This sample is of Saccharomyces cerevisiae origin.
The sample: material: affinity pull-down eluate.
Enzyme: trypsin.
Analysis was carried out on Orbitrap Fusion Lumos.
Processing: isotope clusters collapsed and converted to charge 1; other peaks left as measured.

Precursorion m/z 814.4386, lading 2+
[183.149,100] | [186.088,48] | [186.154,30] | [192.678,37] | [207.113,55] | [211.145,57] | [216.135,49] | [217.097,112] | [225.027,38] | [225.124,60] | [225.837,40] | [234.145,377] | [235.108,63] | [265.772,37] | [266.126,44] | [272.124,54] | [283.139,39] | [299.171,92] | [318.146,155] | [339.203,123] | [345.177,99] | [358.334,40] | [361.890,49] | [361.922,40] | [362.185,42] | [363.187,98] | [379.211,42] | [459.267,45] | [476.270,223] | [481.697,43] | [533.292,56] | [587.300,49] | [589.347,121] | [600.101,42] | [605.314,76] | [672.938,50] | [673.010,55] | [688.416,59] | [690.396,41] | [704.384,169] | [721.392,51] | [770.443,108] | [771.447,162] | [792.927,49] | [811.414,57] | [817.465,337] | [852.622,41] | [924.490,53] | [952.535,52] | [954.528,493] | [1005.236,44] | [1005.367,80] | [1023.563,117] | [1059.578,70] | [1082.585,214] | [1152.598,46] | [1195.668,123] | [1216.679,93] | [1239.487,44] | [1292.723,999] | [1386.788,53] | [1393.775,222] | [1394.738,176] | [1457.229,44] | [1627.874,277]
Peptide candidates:
- FSTPLQHIVELESK 0.99
From protein: Acetyl-CoA carboxylase (ACC1, Q00955)
Protein positions: 1003-1016
Organism: Saccharomyces cerevisiae
Peptide ends: one end was not made by the enzyme
Interpreted peaks:
1292.723 → y11
954.528 → y8
234.145 → y2
817.465 → y7
1627.874 → parent
476.270 → y4
1393.775 → y12
1082.585 → y9
1394.738 → b12
704.384 → y6
318.146 → b3-H2O
339.203 → internal PLQ
1195.668 → y10
589.347 → internal PLQHI
1023.563 → b9
217.097 → b2-H2O
183.149 → internal PL-CO
345.177 → y3-H2O
363.187 → y3
605.314 → y5
235.108 → b2
688.416 → internal PLQHIV
811.414 → b7
211.145 → internal PL
207.113 → a2
924.490 → b8
216.135 → y2-H2O
587.300 → y5-H2O
1152.598 → b10
266.126 → internal QH
379.211 → internal LQH